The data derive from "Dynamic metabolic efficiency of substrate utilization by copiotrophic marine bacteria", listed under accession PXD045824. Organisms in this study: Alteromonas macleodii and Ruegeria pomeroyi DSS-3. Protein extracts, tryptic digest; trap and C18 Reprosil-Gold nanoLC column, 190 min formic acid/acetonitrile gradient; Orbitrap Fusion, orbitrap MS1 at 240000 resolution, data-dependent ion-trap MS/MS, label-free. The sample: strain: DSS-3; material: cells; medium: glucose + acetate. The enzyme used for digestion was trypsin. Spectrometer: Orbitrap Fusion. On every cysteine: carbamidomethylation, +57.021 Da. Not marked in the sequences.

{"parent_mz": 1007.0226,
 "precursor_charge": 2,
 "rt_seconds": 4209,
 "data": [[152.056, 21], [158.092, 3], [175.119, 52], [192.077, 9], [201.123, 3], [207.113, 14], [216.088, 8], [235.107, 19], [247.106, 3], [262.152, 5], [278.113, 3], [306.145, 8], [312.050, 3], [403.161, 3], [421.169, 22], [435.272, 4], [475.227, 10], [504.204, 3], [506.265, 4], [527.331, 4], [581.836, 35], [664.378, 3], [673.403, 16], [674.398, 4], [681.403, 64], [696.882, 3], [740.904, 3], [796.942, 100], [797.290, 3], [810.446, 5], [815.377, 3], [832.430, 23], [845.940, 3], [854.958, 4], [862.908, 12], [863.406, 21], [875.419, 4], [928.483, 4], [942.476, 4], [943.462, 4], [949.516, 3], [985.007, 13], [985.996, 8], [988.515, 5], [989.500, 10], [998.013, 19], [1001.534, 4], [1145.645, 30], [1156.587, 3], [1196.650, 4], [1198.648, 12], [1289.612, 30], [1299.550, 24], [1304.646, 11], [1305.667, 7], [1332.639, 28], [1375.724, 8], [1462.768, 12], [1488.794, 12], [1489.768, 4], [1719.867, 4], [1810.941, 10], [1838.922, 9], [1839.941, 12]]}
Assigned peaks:
mz,ion
158.092,y1-NH3
175.119,y1
201.123,IS internal
207.113,a2
235.107,b2
306.145,b3
403.161,b4-H2O
421.169,b4
527.331,y5
581.836,y11++
664.378,y7-NH3
681.403,y7
696.882,y13++
796.942,y15++
810.446,y8
845.940,y16-NH3++
949.516,y9-NH3
998.013,parent-H2O++
1145.645,y11-NH3
1304.646,a12
1332.639,b12
1375.724,y13-NH3
1462.768,y14-NH3
1810.941,a18
1838.922,b18
1839.941,b18 M+1
Proposed sequence: AYADISTEPVREPGPGVVR [secure]
PTMs: none | Theoretical neutral mass: 2012.0327 Da | Mass error: -1.0 ppm | Cleavages seen: 9 of 18 | From protein: Glycosyl transferase family 2 (SPO1016, Q5LUN7) | Taxon: Ruegeria pomeroyi | Neutral mass: 2012.031 Da